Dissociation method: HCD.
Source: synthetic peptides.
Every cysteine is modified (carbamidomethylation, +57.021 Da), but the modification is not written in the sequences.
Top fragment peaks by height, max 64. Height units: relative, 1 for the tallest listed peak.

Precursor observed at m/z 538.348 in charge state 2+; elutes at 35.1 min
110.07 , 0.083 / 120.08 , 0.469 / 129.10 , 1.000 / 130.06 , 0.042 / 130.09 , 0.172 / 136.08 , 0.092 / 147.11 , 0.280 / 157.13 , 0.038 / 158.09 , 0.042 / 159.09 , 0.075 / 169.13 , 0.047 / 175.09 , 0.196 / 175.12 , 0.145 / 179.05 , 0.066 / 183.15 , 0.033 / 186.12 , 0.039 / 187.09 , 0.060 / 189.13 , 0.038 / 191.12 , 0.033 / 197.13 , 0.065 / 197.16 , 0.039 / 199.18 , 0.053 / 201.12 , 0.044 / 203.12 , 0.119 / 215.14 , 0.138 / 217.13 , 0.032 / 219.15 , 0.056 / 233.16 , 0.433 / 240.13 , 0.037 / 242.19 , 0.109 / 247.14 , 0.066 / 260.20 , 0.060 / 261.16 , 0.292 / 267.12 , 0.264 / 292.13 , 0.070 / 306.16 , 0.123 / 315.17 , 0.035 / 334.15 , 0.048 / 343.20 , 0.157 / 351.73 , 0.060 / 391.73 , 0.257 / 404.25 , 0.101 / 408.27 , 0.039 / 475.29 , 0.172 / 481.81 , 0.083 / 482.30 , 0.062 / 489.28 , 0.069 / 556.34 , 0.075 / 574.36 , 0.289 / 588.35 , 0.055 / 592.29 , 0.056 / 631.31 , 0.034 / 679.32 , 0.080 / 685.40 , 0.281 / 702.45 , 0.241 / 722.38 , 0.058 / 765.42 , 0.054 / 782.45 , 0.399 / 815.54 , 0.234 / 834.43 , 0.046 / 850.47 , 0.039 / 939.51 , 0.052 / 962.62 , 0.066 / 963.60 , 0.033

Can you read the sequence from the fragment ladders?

Given a precursor m/z of 538.348 and a charge of 2+, the neutral mass equals 1074.681 Da.

y series, read from the C-terminus, starting from water plus a proton (19.018):
y1 147.11: +128.09 = K
y2 260.20: +113.09 = L/I
y4 404.25: +144.05 = perhaps G + S (order unknown)
y5 475.29: +71.04 = A
y6 574.36: +99.07 = V
y7 702.45: +128.09 = K
y8 815.54: +113.09 = L/I
Spacing between the final y ion and MH+: 260.15 = perhaps F + L/I (order unknown)

These steps get as far as [260.15]LKVA[144.05]LK, leaving the gaps open. I and L are not distinguished.

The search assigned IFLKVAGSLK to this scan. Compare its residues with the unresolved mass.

IF weighs 260.152, for the gap of 260.15.
GS weighs 144.053, for the gap of 144.05.
Peptide mass: 1074.680 Da (calculated).

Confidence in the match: 99%
Fragment annotation: 120.08 immonium F; 129.10 y1-H2O; 130.09 y1-NH3; 147.11 y1; 233.16 a2; 242.19 y2-H2O; 260.20 y2; 261.16 b2; 315.17 VAGS internal; 351.73 y7++; 404.25 y4; 408.27 y8++; 475.29 y5; 481.81 y9++; 556.34 y6-H2O; 574.36 y6; 702.45 y7; 815.54 y8